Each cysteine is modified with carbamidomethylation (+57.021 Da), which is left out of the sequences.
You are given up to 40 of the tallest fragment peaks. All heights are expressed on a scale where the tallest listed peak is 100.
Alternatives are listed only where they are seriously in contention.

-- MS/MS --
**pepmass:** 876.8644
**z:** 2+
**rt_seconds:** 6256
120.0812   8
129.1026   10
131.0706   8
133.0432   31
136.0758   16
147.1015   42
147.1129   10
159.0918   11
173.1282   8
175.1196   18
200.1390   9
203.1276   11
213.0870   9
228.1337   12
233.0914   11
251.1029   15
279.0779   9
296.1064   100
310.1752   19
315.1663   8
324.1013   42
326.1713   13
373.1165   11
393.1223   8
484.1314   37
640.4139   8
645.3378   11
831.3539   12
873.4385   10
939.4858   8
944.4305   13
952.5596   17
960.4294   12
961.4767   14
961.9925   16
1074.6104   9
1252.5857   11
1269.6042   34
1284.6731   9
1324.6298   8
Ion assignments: y1 = 147.1129 | y2 = 310.1752 | y6 = 831.3539 | y7 = 944.4305 | y10 = 1269.6042 | b2 = 324.1013 | b3 = 484.1314 | y1-H2O = 129.1026 | y10-NH3 = 1252.5857 | a1 = 133.0432 | a2 = 296.1064 | internal IN-CO = 200.1390 | internal PD = 213.0870 | internal IN = 228.1337 | internal PDI = 326.1713 | internal CPD = 373.1165 | immonium Y = 136.0758
Proposed peptides:
#1 CYCPDIINYEDYK - 99%
Modifications: only the fixed ones
Molecular formula: C77H109N17O26S2
Calculated mass: 1751.7171 Da
Precursor error: -1.6 ppm
Cleavages seen: 6 of 12
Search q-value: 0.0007
Protein match: AAA+ ATPase domain-containing protein (CHLRE_16g685450v5, A0A2K3CUR8)
Organism: Chlamydomonas reinhardtii
Neutral mass: 1751.714 Da

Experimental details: Sample origin: Chlamydomonas reinhardtii. Experimental condition: strain: 21gr (CC-1690, mt+); genotype: wild type; material: cilia. Proteins were subjected to digestion with trypsin. These are HCD spectra acquired on Q Exactive HF.